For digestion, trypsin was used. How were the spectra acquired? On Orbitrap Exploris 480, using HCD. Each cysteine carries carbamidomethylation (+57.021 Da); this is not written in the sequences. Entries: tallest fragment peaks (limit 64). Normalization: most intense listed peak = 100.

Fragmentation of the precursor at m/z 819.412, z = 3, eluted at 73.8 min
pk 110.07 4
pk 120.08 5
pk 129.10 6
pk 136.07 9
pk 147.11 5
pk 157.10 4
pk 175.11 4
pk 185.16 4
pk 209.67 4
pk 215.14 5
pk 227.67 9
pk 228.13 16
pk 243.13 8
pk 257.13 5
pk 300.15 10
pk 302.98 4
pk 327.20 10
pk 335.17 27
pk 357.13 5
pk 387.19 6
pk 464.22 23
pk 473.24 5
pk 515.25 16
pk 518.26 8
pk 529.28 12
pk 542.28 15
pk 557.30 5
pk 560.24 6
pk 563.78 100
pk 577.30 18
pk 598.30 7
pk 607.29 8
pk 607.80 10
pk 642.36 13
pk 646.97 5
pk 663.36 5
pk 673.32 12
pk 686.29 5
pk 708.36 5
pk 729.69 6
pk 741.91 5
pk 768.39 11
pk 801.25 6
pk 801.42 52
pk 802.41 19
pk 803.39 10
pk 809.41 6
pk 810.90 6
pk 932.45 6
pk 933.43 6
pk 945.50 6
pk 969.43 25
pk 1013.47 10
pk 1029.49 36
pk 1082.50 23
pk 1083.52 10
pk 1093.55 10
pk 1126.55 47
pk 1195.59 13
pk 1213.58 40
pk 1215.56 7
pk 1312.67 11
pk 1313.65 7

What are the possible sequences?
* INVAMICQTLVSPPEGNQEISR (0.99)

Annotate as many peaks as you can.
[(803.39, "y7"), (932.45, "y8"), (1029.49, "y9"), (515.25, "y9²⁺"), (1126.55, "y10"), (563.78, "y10²⁺"), (1213.58, "y11"), (607.29, "y11²⁺"), (1312.67, "y12"), (228.13, "b2"), (327.20, "b3"), (529.28, "b5"), (642.36, "b6"), (802.41, "b7"), (1195.59, "y11-H2O"), (1013.47, "b9-H2O"), (1313.65, "b12-NH3"), (215.14, "internal TL"), (243.13, "internal EI")]

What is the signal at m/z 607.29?
Assignment for m/z 607.29: y11²⁺, i.e. the last 11 residues (SPPEGNQEISR), charge 2+.